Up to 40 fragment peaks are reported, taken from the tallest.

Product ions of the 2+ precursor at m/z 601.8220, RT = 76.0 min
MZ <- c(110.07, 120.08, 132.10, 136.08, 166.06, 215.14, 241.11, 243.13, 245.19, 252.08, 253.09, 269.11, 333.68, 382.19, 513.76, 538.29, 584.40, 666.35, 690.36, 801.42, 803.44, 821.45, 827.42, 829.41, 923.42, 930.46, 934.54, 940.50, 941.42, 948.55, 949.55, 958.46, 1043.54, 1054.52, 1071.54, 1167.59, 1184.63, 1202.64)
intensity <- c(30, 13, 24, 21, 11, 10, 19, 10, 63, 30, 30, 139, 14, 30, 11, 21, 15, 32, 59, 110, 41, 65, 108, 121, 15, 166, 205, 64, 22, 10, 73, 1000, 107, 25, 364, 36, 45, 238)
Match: MHLRQYELL
Probability: 99%
Mods: none; Monoisotopic mass: 1201.6278 Da; Error: +1.4 ppm; Intensity explained: 84%; Bond coverage: 7 of 8; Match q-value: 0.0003; Taxon: Homo sapiens; Precursor neutral mass: 1201.629 Da; Order not shown by the fragments: M1-H2
Peak annotations: y1 +L 132.10, y2 +L 245.19, y6 821.45, y7 +L 934.54, b2 +MH 269.11, b3 +L 382.19, b4 +R 538.29, b5 +Q 666.35, b5++ 333.68, b6 +Y 829.41, b7 +E 958.46, b8 +L 1071.54, y6-H2O 803.44, b8-NH3 1054.52, a2 241.11, a6 801.42, a7 930.46, a8 1043.54, precursor 1202.64, int EL-CO 215.14, int EL 243.13, Imm-H 110.07, Imm-Y 136.08

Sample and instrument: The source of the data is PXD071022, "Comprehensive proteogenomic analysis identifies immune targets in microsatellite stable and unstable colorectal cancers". Taxonomy: Homo sapiens. Conditions of this sample: material: primary tumor tissue (colon); clinical group: colorectal adenocarcinoma; extract: HLA class I peptides (W6/32 immunoprecipitation). The peptides under study were measured in the absence of a protease digestion step. Which instrument? Orbitrap Ascend.